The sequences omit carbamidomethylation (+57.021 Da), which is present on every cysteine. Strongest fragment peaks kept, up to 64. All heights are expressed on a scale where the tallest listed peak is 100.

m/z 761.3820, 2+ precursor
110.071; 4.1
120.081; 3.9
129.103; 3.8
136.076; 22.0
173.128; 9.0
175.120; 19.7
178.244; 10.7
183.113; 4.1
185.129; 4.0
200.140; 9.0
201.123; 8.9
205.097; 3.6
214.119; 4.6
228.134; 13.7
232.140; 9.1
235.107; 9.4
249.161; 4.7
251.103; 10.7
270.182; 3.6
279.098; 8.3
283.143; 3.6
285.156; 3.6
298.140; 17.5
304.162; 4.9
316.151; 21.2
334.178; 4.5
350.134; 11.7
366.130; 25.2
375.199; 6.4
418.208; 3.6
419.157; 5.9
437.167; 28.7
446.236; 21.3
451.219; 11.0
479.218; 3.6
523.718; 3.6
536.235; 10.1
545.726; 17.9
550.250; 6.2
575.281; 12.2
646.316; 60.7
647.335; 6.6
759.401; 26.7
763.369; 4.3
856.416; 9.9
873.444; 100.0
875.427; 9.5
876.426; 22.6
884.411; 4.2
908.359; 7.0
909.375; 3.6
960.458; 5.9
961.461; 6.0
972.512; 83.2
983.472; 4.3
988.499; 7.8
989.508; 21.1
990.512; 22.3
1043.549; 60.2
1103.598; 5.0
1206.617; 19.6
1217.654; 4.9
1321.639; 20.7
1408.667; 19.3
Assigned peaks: 136.08 is Y immonium | 173.13 is a2 | 175.12 is y1 | 183.11 is b2-H2O | 185.13 is IA internal | 200.14 is NI-CO internal | 201.12 is b2 | 214.12 is VN internal | 228.13 is NI internal | 235.11 is YA internal | 251.10 is DY-CO internal | 279.10 is DY internal | 285.16 is AVN internal | 298.14 is b3-H2O | 304.16 is y2 | 316.15 is b3 | 334.18 is YAV internal | 350.13 is DYA internal | 366.13 is SDY internal | 375.20 is y3 | 437.17 is SDYA internal | 446.24 is y4 | 451.22 is a4 | 479.22 is b4 | 550.25 is b5 | 575.28 is y5 | 646.32 is y6 | 759.40 is y7 | 763.37 is b7 | 856.42 is y8-NH3 | 873.44 is y8 | 972.51 is y9 | 1043.55 is y10 | 1206.62 is y11 | 1321.64 is y12 | 1408.67 is y13
Suggested sequence: ISDYAVNIAEAAER
Posterior probability: 0.99
Other candidates: n/a
Mods: none; Precursor mass error: +1.6 ppm; Matched intensity: 76%; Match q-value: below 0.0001

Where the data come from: The sample was prepared from Moorella thermoacetica ATCC 39073. The sample: strain: ATCC 39073. enzyme=trypsin. How were the spectra acquired? On Orbitrap Fusion Lumos, using HCD.